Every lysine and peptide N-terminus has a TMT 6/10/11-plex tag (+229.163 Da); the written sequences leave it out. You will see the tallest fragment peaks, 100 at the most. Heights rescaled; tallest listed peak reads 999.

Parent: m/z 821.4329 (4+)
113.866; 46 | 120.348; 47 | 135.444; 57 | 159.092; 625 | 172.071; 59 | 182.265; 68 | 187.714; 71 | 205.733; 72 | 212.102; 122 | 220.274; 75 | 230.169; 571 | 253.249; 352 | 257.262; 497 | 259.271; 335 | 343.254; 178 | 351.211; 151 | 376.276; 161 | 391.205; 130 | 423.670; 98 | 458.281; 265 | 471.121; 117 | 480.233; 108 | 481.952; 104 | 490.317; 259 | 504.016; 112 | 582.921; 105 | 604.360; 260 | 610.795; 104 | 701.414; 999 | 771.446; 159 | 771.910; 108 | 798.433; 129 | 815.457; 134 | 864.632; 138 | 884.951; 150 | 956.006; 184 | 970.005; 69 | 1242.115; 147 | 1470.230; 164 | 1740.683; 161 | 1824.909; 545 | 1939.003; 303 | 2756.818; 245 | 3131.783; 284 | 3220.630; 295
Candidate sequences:
1. LDALEPDNRIESEGGLIETWNPNNK | probable, 90%
Mass error: +2.8 ppm
Explained intensity: 48%
Observed mass: 3281.702 Da
Residues the ladder does not order: A3-E5, P6-G14, G15-L16, I17-W20
Matched peaks:
  159.092 imm. W
  212.102 internal NP
  230.169 tag ion
  343.254 b1
  351.211 y4++
  376.276 y1
  458.281 b2
  490.317 y2
  604.360 y3
  701.414 y4
  771.446 b5
  798.433 y5-NH3
  815.457 y5
  884.951 b14++
  970.005 b16++
  1939.003 b16

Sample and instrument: This sample is of Lathyrus oleraceus subsp. oleraceus origin. Experimental condition: material: seed protein isolate. The proteins underwent trypsin digestion. Instrument of acquisition: Q Exactive.